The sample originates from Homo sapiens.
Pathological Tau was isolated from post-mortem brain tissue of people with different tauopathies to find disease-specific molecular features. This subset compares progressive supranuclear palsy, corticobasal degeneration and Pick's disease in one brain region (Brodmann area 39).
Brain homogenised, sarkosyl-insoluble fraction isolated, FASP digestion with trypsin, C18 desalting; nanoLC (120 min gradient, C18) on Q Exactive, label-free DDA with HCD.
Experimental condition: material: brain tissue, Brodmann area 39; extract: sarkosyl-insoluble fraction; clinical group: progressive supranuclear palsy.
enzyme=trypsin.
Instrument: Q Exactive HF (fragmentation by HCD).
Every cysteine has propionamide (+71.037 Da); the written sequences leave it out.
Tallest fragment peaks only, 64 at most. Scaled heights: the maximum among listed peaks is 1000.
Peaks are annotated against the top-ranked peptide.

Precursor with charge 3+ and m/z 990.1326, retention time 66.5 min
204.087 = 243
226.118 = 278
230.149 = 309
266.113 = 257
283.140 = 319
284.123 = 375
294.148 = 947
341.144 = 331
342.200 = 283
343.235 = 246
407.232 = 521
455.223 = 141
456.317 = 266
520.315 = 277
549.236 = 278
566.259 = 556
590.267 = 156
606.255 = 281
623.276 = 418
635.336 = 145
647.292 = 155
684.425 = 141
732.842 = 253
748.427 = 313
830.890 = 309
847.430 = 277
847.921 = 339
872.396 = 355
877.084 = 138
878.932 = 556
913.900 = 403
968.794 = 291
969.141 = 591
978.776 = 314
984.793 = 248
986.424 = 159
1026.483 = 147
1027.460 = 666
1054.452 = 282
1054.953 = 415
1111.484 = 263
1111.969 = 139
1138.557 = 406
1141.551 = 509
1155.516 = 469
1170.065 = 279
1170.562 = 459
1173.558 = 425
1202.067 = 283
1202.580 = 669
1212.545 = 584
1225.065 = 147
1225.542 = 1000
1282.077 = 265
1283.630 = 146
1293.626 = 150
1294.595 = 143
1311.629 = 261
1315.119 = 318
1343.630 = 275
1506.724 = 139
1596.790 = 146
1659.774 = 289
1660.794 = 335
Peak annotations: {"294.148": "y2+ +M[Oxidation]K", "407.232": "y3+ +I", "520.315": "y4+ +I", "635.336": "y5+ +D", "748.427": "y6+ +L", "1293.626": "y10+", "1659.774": "y14+", "878.932": "y15++ +P", "1173.558": "y21++", "1202.067": "y22++ +G", "284.123": "b3+ +GPE", "341.144": "b4+ +G", "566.259": "b6+ +PQ", "623.276": "b7+ +G", "1027.460": "b11+", "1155.516": "b12+ +Q", "1212.545": "b13+ +G", "1054.452": "b21++", "230.149": "y2-CH4SO+", "343.235": "y3-CH4SO+", "456.317": "y4-CH4SO+", "684.425": "y6-CH4SO+", "1141.551": "y21-CH4SO++", "1170.065": "y22-CH4SO++", "266.113": "b3-H2O+", "549.236": "b6-NH3+", "606.255": "b7-NH3+", "872.396": "b10-H2O+", "968.794": "prec-CH4SO+++", "226.118": "internal PQ", "283.140": "internal GPQ", "342.200": "internal ILD", "590.267": "internal PP[Oxidation]GHQG", "1054.953": "b21++ 13C", "1170.562": "y22-CH4SO++ 13C"}
Ranked matches:
1. GPEGPQGPP[Oxidation]GHQGPPGPDECEILDIIM[Oxidation]K (confidence 70%)
Observed mass: 2967.376 Da